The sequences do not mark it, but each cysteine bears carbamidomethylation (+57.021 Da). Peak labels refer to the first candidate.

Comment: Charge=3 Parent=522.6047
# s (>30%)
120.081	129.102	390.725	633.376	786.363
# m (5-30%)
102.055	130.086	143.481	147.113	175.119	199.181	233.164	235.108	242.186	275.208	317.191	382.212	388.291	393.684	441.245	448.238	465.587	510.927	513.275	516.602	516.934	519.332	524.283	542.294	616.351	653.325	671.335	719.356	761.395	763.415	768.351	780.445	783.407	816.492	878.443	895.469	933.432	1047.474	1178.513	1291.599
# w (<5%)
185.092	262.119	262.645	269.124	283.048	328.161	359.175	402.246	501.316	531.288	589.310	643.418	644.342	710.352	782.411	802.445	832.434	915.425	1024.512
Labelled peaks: 147.113 y(1) +K; 275.208 y(2) +K; 388.291 y(3) +L; 519.332 y(4) +M; 633.376 y(5) +N; 317.191 y(5)^2; 780.445 y(6) +F; 390.725 y(6)^2; 895.469 y(7) +D; 448.238 y(7)^2; 1024.512 y(8) +E; 465.587 y(11)^3 +RIT; 328.161 b(2) +[+42.0106]-ER; 441.245 b(3) +I; 542.294 b(4) +T; 671.335 b(5) +E; 786.363 b(6) +D; 393.684 b(6)^2; 933.432 b(7) +F; 1047.474 b(8) +N; 1178.513 b(9) +M; 1291.599 b(10) +L; 710.352 b(11)^2 +K; 129.102 y(1)-H2O; 130.086 y(1)-NH3; 616.351 y(5)-NH3; 763.415 y(6)-NH3; 382.212 y(6)-NH3^2; 878.443 y(7)-NH3; 524.283 b(4)-H2O; 262.645 b(4)-H2O^2; 653.325 b(5)-H2O; 768.351 b(6)-H2O; 915.425 b(7)-H2O; 516.602 p-H2O^3; 516.934 p-NH3^3; 783.407 p^2; 242.186 internal LK; 262.119 internal FN; 359.175 internal NML; 102.055 imm. E; 120.081 imm. F
Peptide candidates: {"[+42.0106]-ERITEDFNMLKK": 0.90}
Modifications: acetylation on the N-terminus
Bonds covered: 11 of 11
Protein match: Mitotic chromosome and X-chromosome-associated protein mix-1 (mix-1, Q09591)
Position in protein: 1021-1032
Protein's organism: Caenorhabditis elegans
Measured neutral mass: 1564.792 Da

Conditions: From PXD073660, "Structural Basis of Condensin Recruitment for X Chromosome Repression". This sample is of Caenorhabditis elegans origin. Recorded for this sample: treatment: BS3 cross-linking; dose: 0.5 mM BS3; extract: in-gel trypsin digest of cross-linked bands. Proteins were proteolysed with trypsin. Which instrument? Orbitrap Ascend.